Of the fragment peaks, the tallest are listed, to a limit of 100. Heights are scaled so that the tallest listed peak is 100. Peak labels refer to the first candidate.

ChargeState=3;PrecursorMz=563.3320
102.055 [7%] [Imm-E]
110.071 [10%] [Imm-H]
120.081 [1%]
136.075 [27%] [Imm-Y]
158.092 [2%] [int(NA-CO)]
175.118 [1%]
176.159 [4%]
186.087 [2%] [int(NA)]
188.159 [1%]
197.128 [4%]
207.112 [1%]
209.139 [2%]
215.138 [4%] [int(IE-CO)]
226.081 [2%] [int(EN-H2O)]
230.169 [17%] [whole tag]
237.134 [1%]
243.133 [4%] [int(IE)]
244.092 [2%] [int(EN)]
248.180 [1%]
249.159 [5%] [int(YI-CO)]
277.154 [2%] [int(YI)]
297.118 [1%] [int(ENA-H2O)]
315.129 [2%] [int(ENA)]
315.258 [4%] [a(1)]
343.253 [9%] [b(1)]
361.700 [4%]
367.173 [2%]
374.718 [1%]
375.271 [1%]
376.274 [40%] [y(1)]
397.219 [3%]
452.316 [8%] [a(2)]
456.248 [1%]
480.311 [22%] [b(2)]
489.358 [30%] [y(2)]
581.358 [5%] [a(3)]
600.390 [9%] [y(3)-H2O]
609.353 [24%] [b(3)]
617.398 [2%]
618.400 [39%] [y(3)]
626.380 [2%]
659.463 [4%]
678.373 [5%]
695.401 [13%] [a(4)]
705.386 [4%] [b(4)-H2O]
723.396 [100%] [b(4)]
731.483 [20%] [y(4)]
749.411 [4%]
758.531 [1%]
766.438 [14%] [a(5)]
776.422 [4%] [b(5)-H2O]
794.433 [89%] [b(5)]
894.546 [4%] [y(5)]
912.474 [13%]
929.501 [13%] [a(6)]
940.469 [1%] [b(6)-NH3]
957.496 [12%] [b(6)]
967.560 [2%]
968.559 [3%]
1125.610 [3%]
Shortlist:
1) [TMT6plex]-IHENAYIEIK[TMT6plex] - 99%
Modified residues: a TMT 6/10/11-plex tag on the N-terminus and a TMT 6/10/11-plex tag on K10; Chemical formula: C72[13C]8H128N16[15N]2O21; Calculated mass: 1686.9711 Da; Precursor error: +1.8 ppm; Explained intensity: 89%; Cleavages seen: 9 of 9; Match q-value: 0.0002; Protein match: Metalloendopeptidase (NEMVEDRAFT_v1g1679, A7SYW4); Species: Nematostella vectensis; Order taken from the database: none

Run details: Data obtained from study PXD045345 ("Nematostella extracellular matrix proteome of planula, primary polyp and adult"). The analysed material came from Nematostella vectensis. The sample: material: decellularized mesoglea (extracellular matrix). The digestion used trypsin. MS instrument: Q Exactive.